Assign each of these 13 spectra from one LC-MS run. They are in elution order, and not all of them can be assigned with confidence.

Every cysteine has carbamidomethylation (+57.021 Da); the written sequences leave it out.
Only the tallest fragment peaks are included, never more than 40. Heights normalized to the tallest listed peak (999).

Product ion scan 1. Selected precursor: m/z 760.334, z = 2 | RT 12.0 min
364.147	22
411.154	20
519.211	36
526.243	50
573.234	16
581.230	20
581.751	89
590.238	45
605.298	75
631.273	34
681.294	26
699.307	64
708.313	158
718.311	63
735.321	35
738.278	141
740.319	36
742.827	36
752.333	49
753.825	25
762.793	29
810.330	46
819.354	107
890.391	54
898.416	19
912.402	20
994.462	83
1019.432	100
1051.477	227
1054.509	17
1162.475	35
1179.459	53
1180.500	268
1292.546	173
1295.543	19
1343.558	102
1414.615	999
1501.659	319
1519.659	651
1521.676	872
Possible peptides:
  QVICEATQADDNR (confidence 90%)
Peak assignments: 519.211 is y4, 581.230 is y10-H2O 2+, 590.238 is y10 2+, 718.311 is y6, 819.354 is y7, 890.391 is y8, 1019.432 is y9, 1179.459 is y10, 1292.546 is y11

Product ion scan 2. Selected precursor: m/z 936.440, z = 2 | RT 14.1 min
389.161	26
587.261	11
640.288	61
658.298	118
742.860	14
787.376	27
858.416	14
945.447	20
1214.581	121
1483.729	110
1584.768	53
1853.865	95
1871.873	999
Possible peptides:
  GTETPTAPATSAPSETPEK (confidence 90%)
Peak assignments: 389.161 is b4, 587.261 is b6, 640.288 is b7-H2O, 658.298 is b7, 787.376 is y7, 858.416 is y8, 945.447 is y9, 1214.581 is y12, 1483.729 is y15, 1584.768 is y16, 1871.873 is precursor

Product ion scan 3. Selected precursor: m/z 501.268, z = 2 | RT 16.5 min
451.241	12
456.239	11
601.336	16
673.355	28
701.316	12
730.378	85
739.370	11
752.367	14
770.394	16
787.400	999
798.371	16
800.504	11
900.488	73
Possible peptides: none found

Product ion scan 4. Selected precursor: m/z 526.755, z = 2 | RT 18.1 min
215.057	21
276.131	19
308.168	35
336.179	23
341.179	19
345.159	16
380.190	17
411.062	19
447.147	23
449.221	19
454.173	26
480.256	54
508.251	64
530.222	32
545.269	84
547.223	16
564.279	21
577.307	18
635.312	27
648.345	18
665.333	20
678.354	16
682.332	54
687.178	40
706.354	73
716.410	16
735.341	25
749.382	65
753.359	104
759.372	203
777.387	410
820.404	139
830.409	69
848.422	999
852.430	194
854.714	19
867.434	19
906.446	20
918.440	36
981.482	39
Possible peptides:
  AEVAHPTAAW (confidence 99%)
Peak assignments: 276.131 is y2, 308.168 is internal-VAH, 341.179 is internal-PTAA, 380.190 is b8-H2O 2+, 480.256 is a5, 508.251 is b5, 545.269 is y5, 678.354 is a7, 682.332 is y6, 706.354 is b7, 753.359 is y7, 759.372 is b8-H2O, 777.387 is b8, 830.409 is b9-H2O, 848.422 is b9, 852.430 is y8, 981.482 is y9

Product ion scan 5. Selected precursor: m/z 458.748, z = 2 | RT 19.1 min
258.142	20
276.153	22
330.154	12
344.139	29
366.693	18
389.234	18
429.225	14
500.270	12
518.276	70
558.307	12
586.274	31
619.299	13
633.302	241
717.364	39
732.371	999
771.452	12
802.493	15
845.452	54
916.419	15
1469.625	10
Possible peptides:
  AIVDEIEK (confidence 99%)
Peak assignments: 258.142 is y2-H2O, 276.153 is y2, 344.139 is internal-VDE, 366.693 is y6 2+, 389.234 is y3, 500.270 is y4-H2O, 518.276 is y4, 633.302 is y5, 732.371 is y6, 845.452 is y7

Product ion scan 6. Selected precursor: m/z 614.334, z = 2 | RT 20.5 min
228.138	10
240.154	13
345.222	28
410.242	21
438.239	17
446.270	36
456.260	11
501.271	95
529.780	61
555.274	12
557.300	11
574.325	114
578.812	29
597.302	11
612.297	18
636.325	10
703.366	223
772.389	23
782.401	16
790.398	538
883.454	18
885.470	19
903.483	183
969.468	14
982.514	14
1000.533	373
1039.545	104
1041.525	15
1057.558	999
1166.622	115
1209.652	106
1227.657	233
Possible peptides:
  AVGPLSEQTGLR (confidence 99%)
Peak assignments: 345.222 is y3, 446.270 is y4, 555.274 is internal-PLSEQ, 557.300 is y5-NH3, 574.325 is y5, 578.812 is y11 2+, 636.325 is b7-H2O, 703.366 is y6, 772.389 is y7-H2O, 782.401 is b8, 790.398 is y7, 883.454 is b9, 885.470 is y8-H2O, 903.483 is y8, 982.514 is y9-H2O, 1000.533 is y9, 1039.545 is y10-H2O, 1057.558 is y10, 1227.657 is precursor

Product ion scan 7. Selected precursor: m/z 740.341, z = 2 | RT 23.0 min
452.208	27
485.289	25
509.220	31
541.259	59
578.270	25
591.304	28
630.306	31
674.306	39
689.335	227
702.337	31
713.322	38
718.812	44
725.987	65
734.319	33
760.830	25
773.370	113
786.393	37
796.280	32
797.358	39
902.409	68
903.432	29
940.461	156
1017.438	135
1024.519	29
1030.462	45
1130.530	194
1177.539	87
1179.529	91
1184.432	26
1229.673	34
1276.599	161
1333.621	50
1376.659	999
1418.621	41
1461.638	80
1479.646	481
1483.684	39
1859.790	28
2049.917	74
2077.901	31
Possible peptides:
  SKIEQAEDEFVGQ (confidence 80%)
  other (confidence 20%)
Peak assignments: 786.393 is b7, 1030.462 is b9, 1177.539 is b10, 1276.599 is b11, 1333.621 is b12

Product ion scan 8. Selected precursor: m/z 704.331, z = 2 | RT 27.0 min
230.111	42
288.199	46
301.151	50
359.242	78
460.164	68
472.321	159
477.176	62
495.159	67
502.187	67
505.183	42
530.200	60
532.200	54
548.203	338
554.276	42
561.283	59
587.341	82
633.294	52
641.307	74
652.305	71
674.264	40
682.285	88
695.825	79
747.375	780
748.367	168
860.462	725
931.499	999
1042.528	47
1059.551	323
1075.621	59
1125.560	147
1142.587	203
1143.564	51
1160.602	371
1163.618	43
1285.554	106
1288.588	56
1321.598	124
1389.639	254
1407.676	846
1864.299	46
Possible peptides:
  SCTQAICDLALR (confidence 99%)
Peak assignments: 230.111 is internal-TQ, 288.199 is y2, 301.151 is internal-TQA, 359.242 is y3, 472.321 is y4, 477.176 is b4, 530.200 is b5-H2O, 548.203 is b5, 587.341 is y5, 652.305 is y11-NH3 2+, 695.825 is precursor-NH3 2+, 747.375 is y6, 860.462 is y7, 931.499 is y8, 1042.528 is y9-NH3, 1059.551 is y9, 1142.587 is y10-H2O, 1143.564 is y10-NH3, 1160.602 is y10

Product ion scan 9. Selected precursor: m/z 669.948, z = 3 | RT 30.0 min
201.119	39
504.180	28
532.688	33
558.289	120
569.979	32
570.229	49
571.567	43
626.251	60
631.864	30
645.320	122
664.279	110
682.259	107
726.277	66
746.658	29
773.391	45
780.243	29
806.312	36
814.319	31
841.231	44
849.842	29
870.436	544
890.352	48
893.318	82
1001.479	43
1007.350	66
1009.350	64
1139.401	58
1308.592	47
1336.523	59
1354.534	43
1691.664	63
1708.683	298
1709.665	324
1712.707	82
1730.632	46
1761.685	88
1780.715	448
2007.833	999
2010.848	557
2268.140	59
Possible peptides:
  DLAPEEAIDMPQSPAQSR and an iron(III) ion in place of three protons (+52.911 Da), position not fixed by the fragments (confidence 40%)
  other (confidence 60%)
Peak assignments: 201.119 is a2, 558.289 is y5, 570.229 is y15 3+, 645.320 is y6, 664.279 is precursor-NH3 3+, 773.391 is y7, 806.312 is y14 2+, 870.436 is y8, 890.352 is y16 2+, 1001.479 is y9, 1007.350 is b9, 1691.664 is y15-NH3, 1708.683 is y15, 1761.685 is y16-H2O

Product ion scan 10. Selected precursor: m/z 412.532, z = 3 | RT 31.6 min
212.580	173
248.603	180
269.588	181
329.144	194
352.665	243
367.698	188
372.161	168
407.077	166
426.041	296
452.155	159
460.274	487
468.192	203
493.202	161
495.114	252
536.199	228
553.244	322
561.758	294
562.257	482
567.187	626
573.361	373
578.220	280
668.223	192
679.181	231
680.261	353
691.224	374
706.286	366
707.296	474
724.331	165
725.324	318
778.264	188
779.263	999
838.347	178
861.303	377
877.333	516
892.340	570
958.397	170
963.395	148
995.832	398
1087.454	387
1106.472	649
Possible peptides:
  LGLNDPIDVVK and an iron(III) ion in place of three protons (+52.911 Da), position not fixed by the fragments (confidence 40%)
  other (confidence 60%)
Peak assignments: 460.274 is y4, 468.192 is y8-NH3 2+, 553.244 is y10-NH3 2+, 561.758 is y10 2+, 573.361 is y5, 838.347 is y7

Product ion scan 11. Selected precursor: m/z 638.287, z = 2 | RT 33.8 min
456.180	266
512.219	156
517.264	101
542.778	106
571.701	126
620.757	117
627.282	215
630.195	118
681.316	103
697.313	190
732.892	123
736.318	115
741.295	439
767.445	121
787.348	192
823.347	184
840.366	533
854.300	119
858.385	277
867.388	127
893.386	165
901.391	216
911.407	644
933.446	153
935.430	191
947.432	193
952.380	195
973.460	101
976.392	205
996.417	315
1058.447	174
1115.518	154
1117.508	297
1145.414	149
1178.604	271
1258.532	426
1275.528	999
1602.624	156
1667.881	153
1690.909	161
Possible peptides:
  DVNPDEAVAFGAA (confidence 75%)
  other (confidence 25%)
Peak assignments: 741.295 is b7, 823.347 is b8-NH3, 840.366 is b8, 893.386 is b9-H2O, 911.407 is b9, 947.432 is y10, 1115.518 is b11

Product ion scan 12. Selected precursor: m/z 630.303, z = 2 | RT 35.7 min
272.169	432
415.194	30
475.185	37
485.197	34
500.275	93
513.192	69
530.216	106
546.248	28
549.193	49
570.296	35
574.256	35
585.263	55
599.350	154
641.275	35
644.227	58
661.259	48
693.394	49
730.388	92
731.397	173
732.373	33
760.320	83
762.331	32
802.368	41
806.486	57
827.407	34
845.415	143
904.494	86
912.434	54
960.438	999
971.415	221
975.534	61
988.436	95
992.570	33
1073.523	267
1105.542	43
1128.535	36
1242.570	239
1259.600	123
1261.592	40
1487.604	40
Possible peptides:
  WLDDMVLDPR (confidence 99%)
Peak assignments: 272.169 is y2, 415.194 is b3, 475.185 is internal-LDDM, 500.275 is y4, 530.216 is b4, 599.350 is y5, 661.259 is b5, 730.388 is y6, 760.320 is b6, 827.407 is y7-H2O, 845.415 is y7, 960.438 is y8, 988.436 is b8, 1073.523 is y9, 1259.600 is precursor

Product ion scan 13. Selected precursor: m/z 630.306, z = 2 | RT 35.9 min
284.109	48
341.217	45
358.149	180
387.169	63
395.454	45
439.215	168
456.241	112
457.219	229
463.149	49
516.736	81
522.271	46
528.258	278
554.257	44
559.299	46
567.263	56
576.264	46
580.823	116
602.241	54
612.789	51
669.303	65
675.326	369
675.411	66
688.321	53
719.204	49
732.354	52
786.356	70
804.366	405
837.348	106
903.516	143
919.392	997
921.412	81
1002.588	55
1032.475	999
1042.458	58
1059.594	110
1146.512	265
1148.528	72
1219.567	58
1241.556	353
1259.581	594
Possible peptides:
  LNLDEFAVAMH (confidence 99%)
Peak assignments: 341.217 is b3, 358.149 is y3, 439.215 is b4-NH3, 456.241 is b4, 457.219 is y4, 516.736 is y9 2+, 528.258 is y5, 567.263 is b5-H2O, 675.326 is y6, 732.354 is b6, 786.356 is b7-NH3, 804.366 is y7, 919.392 is y8, 1032.475 is y9, 1146.512 is y10

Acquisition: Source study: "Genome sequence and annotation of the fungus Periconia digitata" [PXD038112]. Source species: Periconia digitata. Recorded for this sample: strain: Y3 (CNCM I-4278); material: mycelium. The enzyme used for digestion was trypsin. The data come from timsTOF Pro.